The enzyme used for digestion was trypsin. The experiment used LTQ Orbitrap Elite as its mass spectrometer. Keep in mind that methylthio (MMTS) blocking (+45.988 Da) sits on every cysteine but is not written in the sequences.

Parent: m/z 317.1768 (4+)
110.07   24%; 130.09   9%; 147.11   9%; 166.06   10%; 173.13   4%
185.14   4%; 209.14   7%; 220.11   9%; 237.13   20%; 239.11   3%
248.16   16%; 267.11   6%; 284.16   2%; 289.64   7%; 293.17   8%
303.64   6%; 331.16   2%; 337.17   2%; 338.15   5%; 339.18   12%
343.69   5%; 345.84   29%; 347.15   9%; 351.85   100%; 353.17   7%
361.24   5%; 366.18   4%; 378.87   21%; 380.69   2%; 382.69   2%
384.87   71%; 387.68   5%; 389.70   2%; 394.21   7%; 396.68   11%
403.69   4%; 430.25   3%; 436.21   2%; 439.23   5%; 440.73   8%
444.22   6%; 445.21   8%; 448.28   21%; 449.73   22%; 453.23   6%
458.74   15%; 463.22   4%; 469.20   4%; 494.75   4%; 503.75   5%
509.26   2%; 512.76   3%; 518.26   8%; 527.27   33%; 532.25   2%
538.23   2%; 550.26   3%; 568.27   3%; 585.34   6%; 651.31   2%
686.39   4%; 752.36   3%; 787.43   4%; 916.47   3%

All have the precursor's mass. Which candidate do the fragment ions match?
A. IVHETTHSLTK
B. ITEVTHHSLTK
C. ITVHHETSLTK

Result: A, IVHETTHSLTK. b and y ion matches: 15 for A, 8 for B and 6 for C.

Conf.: 0.99
What each peak is: 110.07 [imm H], 130.09 [y1-NH3], 147.11 [y1], 209.14 [internal-VH-CO], 237.13 [internal-VH], 239.11 [internal-TH], 248.16 [y2], 267.11 [internal-HE], 284.16 [y5-H2O^2], 293.17 [y5^2], 343.69 [y6^2], 351.85 [y9^3], 361.24 [y3], 366.18 [internal-VHE], 384.87 [y10^3], 439.23 [internal-THSL], 444.22 [b8-H2O^2], 448.28 [y4], 449.73 [y8-H2O^2], 453.23 [b8^2], 458.74 [y8^2], 469.20 [internal-HETT], 518.26 [y9-H2O^2], 527.27 [y9^2], 585.34 [y5], 686.39 [y6], 787.43 [y7], 916.47 [y8]